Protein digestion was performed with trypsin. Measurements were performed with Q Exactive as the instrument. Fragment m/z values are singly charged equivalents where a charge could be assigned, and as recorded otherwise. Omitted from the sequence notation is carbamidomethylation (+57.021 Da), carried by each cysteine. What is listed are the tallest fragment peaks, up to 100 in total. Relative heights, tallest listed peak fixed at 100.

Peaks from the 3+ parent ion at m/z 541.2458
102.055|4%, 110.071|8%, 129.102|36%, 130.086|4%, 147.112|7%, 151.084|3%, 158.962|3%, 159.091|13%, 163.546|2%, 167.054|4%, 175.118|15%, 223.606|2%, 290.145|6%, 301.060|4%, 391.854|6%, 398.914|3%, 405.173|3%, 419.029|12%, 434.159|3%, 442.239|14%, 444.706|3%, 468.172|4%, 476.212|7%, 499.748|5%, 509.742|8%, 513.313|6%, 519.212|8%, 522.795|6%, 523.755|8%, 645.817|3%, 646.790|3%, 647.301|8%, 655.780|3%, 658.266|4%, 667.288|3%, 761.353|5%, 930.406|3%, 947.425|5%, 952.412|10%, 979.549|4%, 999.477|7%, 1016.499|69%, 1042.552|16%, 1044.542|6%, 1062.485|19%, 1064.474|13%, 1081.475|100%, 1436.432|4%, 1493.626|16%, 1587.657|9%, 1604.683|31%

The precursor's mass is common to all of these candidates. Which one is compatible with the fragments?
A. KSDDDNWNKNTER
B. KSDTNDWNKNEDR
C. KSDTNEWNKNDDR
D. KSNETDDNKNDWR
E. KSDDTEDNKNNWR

C = KSDTNEWNKNDDR.

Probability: 99%
Fragment assignments:
imm E: 102.06
imm W: 159.09
y1: 175.12
y2: 290.15
y3: 405.17
y4: 519.21
y5: 647.30
b6-NH3: 658.27
y6: 761.35
y7-NH3: 930.41
y7: 947.43
y12: 1493.63